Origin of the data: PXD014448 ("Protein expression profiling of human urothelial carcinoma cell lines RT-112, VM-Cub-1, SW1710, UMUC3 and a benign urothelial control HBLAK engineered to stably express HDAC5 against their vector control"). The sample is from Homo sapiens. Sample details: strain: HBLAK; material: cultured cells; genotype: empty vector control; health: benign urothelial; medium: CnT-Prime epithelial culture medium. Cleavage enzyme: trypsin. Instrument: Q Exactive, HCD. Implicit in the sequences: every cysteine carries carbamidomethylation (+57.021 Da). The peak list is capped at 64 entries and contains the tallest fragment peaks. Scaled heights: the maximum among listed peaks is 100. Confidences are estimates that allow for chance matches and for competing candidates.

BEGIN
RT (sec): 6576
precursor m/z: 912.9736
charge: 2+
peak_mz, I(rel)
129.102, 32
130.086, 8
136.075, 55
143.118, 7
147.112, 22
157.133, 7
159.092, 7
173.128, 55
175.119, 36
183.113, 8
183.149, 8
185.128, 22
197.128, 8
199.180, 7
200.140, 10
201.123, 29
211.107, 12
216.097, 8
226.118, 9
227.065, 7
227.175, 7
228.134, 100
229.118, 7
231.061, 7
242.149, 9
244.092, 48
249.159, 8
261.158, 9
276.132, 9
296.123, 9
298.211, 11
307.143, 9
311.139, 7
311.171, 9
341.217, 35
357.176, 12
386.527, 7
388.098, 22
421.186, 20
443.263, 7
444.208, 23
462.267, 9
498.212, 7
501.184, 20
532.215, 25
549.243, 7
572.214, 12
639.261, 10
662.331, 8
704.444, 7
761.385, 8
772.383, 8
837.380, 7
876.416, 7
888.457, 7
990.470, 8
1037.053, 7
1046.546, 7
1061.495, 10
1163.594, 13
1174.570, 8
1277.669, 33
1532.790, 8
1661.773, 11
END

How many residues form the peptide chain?
Its length is 15 residues.

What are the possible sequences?
  LNLFYLANDVIQNCK (prob. 0.99)

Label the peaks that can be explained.
147.112: y1 | 307.143: y2 | 421.186: y3 | 549.243: y4 | 662.331: y5 | 761.385: y6 | 876.416: y7 | 990.470: y8 | 1061.495: y9 | 1174.570: y10 | 228.134: b2 | 341.217: b3 | 1163.594: b10 | 129.102: y1-H2O | 130.086: y1-NH3 | 532.215: y4-NH3 | 211.107: b2-NH3 | 1046.546: b9-H2O | 1661.773: b14-NH3 | 200.140: a2 | 136.075: imm Y

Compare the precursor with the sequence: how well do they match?
Computed m/z 912.9693, giving +4.7 ppm error.